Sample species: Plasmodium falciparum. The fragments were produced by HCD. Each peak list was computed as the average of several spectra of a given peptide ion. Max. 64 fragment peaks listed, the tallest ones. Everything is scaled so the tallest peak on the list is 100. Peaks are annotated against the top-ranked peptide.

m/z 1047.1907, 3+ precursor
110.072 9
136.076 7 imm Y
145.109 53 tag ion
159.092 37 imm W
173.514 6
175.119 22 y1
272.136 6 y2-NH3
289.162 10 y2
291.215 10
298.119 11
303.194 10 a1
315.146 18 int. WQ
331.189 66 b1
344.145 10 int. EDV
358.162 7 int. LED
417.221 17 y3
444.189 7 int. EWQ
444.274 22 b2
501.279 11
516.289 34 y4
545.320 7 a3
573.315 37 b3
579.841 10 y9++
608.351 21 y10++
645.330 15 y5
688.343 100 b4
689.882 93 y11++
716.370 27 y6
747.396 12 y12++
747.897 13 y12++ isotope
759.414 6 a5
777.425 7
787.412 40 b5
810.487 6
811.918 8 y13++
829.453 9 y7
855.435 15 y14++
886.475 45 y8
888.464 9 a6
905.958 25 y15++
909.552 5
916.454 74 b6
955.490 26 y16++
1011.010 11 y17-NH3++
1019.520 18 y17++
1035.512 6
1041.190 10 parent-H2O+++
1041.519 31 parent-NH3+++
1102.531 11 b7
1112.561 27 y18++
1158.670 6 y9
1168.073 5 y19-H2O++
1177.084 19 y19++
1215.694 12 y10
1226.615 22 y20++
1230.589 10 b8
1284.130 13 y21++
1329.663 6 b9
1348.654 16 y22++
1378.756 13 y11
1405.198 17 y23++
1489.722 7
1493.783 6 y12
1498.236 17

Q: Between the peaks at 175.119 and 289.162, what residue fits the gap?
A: Gap: 114.043 | Match: asparagine (N) | Residue mass: 114.043

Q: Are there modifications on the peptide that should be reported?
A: Yep: an iTRAQ 4-plex tag on the N-terminus and an iTRAQ 4-plex tag on K16.

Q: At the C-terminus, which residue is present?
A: Arginine, i.e. R.

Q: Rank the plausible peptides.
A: [iTRAQ4plex]-WLEDVEWQVTSEDYGK[iTRAQ4plex]GLAEVQNR
Reliability: 0.99